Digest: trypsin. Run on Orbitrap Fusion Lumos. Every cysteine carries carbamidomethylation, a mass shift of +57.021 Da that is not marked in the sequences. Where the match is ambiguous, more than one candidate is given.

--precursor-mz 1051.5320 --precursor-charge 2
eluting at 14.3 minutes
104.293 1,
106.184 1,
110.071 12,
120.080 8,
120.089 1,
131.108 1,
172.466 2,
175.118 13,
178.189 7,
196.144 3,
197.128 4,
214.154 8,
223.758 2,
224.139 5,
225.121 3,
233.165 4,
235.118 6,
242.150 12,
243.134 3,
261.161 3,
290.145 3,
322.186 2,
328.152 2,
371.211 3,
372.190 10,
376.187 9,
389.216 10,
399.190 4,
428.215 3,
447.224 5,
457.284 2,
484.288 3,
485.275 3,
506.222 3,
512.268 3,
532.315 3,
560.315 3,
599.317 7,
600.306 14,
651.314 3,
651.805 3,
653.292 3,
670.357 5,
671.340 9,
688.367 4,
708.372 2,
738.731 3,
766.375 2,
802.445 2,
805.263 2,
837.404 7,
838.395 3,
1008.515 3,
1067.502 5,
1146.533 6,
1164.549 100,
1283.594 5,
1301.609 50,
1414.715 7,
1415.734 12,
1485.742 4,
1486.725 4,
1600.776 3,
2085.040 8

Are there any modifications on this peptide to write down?
None.

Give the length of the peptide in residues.
18 residues.

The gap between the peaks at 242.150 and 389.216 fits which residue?
With a residue mass of 147.068, phenylalanine (F) matches the gap of 147.066.

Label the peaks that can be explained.
175.118 [y1+], 290.145 [y2+], 506.222 [y4+], 653.292 [y5+], 766.375 [y6+], 837.404 [y7+], 1067.502 [y9+], 1164.549 [y10+], 1301.609 [y11+], 651.314 [y11++], 1414.715 [y12+], 1485.742 [y13+], 1600.776 [y14+], 242.150 [b2+], 389.216 [b3+], 688.367 [b6+], 1146.533 [y10-H2O+], 1283.594 [y11-H2O+], 224.139 [b2-H2O+], 225.121 [b2-NH3+], 371.211 [b3-H2O+], 372.190 [b3-NH3+], 484.288 [b4-H2O+], 485.275 [b4-NH3+], 599.317 [b5-H2O+], 600.306 [b5-NH3+], 670.357 [b6-H2O+], 671.340 [b6-NH3+], 214.154 [a2+], 233.165 [internal LF-CO], 235.118 [internal HP], 261.161 [internal LF], 322.186 [internal AIH], 328.152 [internal PTE], 376.187 [internal FLD], 399.190 [internal PTEA], 447.224 [internal FLDA], 512.268 [internal PTEAI], 110.071 [imm H], 120.080 [imm F]

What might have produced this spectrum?
* QLFLDAIHPTEAIFSEDR, 0.99

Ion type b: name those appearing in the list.
b2, b3 and b6.

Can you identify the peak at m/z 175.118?
m/z 175.118 corresponds to y1+, i.e. the last residue (R), charge 1+.

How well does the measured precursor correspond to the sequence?
The calculated m/z is 1051.5313, so the error is +0.7 ppm.